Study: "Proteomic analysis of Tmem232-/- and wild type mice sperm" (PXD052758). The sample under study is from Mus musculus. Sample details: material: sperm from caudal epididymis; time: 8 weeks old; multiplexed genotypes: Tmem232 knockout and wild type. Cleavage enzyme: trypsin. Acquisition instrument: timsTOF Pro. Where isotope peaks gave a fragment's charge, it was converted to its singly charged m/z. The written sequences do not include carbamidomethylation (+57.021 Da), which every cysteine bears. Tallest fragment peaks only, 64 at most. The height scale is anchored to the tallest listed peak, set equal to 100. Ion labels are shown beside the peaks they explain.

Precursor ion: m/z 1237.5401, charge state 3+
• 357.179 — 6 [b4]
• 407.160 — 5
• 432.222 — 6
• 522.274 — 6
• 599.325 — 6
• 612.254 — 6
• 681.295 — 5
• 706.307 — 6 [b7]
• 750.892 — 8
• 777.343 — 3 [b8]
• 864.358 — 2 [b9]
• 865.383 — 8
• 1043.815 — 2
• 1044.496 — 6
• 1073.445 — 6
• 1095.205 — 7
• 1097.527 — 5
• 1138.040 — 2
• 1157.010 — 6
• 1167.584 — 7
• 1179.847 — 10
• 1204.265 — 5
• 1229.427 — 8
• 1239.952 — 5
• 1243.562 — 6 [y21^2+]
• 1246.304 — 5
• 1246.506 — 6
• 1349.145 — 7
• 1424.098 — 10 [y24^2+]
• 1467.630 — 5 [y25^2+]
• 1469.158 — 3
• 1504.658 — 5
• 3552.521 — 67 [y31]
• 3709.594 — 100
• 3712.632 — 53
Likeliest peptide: ASPTSDFASPTYDLISSGCCQDETCKVYPLFGH
Probability correct: 60%